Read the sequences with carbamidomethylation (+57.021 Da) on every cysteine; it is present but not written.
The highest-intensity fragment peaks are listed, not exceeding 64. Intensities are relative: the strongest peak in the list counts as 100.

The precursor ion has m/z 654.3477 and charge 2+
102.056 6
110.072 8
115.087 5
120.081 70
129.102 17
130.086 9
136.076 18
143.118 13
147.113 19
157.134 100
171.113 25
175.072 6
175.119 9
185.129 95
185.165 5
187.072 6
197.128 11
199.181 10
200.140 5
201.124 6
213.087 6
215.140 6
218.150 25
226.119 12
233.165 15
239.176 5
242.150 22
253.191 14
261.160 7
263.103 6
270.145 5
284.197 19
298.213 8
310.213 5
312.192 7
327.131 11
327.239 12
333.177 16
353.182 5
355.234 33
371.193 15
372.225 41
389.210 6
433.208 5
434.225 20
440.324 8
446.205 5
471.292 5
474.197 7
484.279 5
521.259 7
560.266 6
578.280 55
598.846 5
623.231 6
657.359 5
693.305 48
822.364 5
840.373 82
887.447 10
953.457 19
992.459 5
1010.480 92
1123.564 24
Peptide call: ALIGLFDGSTDAK (99%)
Mods: none
Mass error: +3.0 ppm
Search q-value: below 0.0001
Stretches of unproven order: A1-L2
Annotation:
mz,ion
157.134,a2
185.129,b2
1010.480,y10
840.373,y8
120.081,Imm-F
578.280,y6
693.305,y7
355.234,b4
171.113,int. IG
218.150,y2
1123.564,y11
434.225,y4
953.457,y9
147.113,y1
284.197,int. LIG
129.102,y1-H2O
333.177,y3
233.165,int. LF-CO
143.118,int. IG-CO
327.239,a4
130.086,y1-NH3
298.213,b3
521.259,y5
261.160,int. LF
263.103,int. FD
560.266,y6-H2O
187.072,int. DA
201.124,y2-NH3
200.140,y2-H2O
822.364,y8-H2O
433.208,int. GLFD

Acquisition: The protein sample was treated with trypsin for digestion. Peptides were fragmented with HCD.